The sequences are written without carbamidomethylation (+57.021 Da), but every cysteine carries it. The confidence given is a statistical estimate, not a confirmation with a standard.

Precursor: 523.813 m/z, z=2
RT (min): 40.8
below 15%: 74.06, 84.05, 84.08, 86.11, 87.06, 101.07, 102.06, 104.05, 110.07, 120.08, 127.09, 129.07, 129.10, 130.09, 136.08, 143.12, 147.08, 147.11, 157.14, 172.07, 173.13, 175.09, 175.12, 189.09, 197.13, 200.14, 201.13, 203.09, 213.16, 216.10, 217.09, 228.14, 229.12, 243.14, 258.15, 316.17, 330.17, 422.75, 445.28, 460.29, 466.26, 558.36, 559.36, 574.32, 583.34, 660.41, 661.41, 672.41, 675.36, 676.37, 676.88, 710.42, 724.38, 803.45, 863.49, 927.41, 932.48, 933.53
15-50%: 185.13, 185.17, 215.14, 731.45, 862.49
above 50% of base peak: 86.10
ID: IAMATVTALR
Chance of being right: 0.99
Mods: none | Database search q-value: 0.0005 | Neutral mass: 1045.611 Da | Order taken from the database: T7-L9
Fragment assignments: 86.10 is imm. L/I; 185.13 is b2; 862.49 is y8; 731.45 is y7; 104.05 is imm. M; 660.41 is y6; 157.14 is a2; 933.53 is y9; 175.12 is y1; 559.36 is y5; 460.29 is y4; 201.13 is internal-TV; 203.09 is internal-AM; 175.09 is internal-AM-CO; 422.75 is y8-H2O(2+); 74.06 is imm. T; 173.13 is internal-TV-CO

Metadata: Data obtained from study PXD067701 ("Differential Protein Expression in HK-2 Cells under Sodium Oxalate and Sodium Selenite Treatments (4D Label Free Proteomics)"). Organism of origin: Homo sapiens. Experimental condition: strain: HK-2; material: cells. The digesting enzyme was trypsin. For these measurements the instrument was Q Exactive and fragmentation was done by HCD.